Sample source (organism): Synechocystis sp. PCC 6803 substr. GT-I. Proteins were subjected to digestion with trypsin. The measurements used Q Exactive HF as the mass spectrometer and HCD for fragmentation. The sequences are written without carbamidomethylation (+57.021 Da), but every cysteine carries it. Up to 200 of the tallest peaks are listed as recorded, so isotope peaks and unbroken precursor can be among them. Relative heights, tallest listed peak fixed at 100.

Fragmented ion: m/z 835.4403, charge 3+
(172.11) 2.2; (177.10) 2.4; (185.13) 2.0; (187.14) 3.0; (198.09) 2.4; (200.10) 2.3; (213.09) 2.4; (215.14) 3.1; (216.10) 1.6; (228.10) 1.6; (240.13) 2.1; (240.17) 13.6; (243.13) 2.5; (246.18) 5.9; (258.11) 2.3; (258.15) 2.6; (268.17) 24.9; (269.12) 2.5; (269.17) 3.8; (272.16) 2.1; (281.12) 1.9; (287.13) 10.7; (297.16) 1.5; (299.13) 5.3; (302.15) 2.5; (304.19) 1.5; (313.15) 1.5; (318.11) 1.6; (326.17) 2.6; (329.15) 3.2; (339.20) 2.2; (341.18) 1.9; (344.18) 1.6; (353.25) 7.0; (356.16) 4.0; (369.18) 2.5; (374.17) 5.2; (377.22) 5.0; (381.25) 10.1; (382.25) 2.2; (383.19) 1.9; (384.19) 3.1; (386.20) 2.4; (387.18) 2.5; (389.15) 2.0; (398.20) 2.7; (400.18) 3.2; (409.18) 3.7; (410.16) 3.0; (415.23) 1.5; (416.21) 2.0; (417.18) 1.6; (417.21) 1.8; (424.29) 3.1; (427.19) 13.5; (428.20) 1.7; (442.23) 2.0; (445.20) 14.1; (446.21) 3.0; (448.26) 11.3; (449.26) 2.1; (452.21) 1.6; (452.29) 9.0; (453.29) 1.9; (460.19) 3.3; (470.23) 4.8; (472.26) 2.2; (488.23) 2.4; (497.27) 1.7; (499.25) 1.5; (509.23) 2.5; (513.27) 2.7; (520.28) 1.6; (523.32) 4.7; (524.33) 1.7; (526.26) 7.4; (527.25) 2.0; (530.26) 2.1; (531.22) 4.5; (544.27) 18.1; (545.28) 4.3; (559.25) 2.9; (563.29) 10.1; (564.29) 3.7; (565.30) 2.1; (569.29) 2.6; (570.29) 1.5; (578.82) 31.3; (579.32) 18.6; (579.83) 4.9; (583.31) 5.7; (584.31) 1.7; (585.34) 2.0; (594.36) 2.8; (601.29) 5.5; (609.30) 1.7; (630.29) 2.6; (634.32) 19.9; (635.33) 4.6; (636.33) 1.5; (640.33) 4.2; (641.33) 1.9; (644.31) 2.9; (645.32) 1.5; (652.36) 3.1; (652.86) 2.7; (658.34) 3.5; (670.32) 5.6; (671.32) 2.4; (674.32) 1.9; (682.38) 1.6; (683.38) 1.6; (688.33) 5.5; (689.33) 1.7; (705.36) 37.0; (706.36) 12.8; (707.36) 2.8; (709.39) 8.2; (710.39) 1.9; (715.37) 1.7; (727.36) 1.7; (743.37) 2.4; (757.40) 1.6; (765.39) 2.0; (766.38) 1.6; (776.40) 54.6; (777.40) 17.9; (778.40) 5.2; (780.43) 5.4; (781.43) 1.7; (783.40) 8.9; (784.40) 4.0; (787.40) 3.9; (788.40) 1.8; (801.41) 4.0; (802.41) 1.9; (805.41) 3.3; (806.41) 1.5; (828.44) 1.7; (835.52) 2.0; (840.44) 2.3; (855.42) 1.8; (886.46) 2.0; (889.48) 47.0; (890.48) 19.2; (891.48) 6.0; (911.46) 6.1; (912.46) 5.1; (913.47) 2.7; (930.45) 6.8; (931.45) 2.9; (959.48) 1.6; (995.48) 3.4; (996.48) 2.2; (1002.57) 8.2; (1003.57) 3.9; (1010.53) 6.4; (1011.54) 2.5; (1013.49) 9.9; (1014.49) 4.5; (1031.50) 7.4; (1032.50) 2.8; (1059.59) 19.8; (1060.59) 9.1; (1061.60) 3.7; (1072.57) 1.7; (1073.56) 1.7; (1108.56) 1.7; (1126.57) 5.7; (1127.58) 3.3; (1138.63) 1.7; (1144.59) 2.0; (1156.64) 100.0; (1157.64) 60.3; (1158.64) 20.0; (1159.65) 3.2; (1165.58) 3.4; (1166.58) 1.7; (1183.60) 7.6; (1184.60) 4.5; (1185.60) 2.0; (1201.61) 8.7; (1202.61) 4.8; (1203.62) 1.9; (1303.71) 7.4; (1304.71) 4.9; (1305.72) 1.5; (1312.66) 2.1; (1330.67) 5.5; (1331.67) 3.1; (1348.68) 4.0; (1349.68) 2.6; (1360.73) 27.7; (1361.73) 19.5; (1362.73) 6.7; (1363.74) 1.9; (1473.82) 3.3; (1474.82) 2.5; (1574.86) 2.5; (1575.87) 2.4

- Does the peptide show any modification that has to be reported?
  Modifications to report: none.

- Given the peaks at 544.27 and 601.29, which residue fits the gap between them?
  Observed difference: 57.02. Matching residue: glycine (G). Residue mass: 57.02.

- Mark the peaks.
  - int(AQ-CO), 172.11
- int(LA), 185.13
- int(TI-CO), 187.14
- int(QS-H2O), 198.09
- int(AQ), 200.10
- int(TI), 215.14
- int(QS), 216.10
- int(SAV-H2O), 240.13
- int(IE), 243.13
- y2, 246.18
- int(AAD), 258.11
- int(SAV), 258.15
- int(PGI), 268.17
- b3-H2O, 269.12
- int(PGI) 13C, 269.17
- int(TIG), 272.16
- b3, 287.13
- int(GFP), 302.15
- int(DAM), 318.11
- int(AAAD), 329.15
- y7-H2O++, 344.18
- b4-H2O, 356.16
- b4, 374.17
- y3, 377.22
- int(PGIL), 381.25
- int(PGIL) 13C, 382.25
- int(QSAV), 386.20
- int(GSIE), 387.18
- int(ADAM), 389.15
- int(IGFP), 415.23
- int(DAMV), 417.18
- a5, 417.21
- b5-H2O, 427.19
- b5-H2O 13C, 428.20
- b5, 445.20
- b5 13C, 446.21
- y4, 448.26
- y4 13C, 449.26
- int(PGILA), 452.29
- int(PGILA) 13C, 453.29
- int(PGILAA), 523.32
- int(PGILAA) 13C, 524.33
- b6-H2O, 526.26
- b6, 544.27
- b6 13C, 545.28
- y5, 563.29
- y5 13C, 564.29
- y5 13C2, 565.30
- y12++, 578.82
- y12++ 13C, 579.32
- y12++ 13C2, 579.83
- b7, 601.29
- y6, 634.32
- y6 13C, 635.33
- y6 13C2, 636.33
- y13++, 652.36
- y13++ 13C, 652.86
- b8-H2O, 670.32
- b8-H2O 13C, 671.32
- b8, 688.33
- b8 13C, 689.33
- y7, 705.36
- y7 13C, 706.36
- y7 13C2, 707.36
- y8, 776.40
- y8 13C, 777.40
- y8 13C2, 778.40
- b9-H2O, 783.40
- b9-H2O 13C, 784.40
- b9, 801.41
- b9 13C, 802.41
- y9, 889.48
- y9 13C, 890.48
- y9 13C2, 891.48
- b10, 930.45
- b10 13C, 931.45
- y10, 1002.57
- y10 13C, 1003.57
- b11-H2O, 1013.49
- b11-H2O 13C, 1014.49
- b11, 1031.50
- b11 13C, 1032.50
- y11, 1059.59
- y11 13C, 1060.59
- y11 13C2, 1061.60
- b12-H2O, 1126.57
- b12-H2O 13C, 1127.58
- y12-H2O, 1138.63
- b12, 1144.59
- y12, 1156.64
- y12 13C, 1157.64
- y12 13C2, 1158.64
- y12 13C3, 1159.65
- b13-H2O, 1183.60
- b13-H2O 13C, 1184.60
- b13-H2O 13C2, 1185.60
- b13, 1201.61
- b13 13C, 1202.61
- b13 13C2, 1203.62
- y13, 1303.71
- y13 13C, 1304.71
- y13 13C2, 1305.72
- b14-H2O, 1330.67
- b14-H2O 13C, 1331.67
- b14, 1348.68
- b14 13C, 1349.68
- y14, 1360.73
- y14 13C, 1361.73
- y14 13C2, 1362.73
- y14 13C3, 1363.74
- y15, 1473.82
- y15 13C, 1474.82
- y16, 1574.86
- y16 13C, 1575.87

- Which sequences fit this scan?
  SAQSAVGSIETIGFPGILAAADAMVK
ID confidence: confident

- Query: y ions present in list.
  y2, y3, y4, y5, y6, y7, y8, y9, y10, y11, y12, y13, y14, y15 and y16.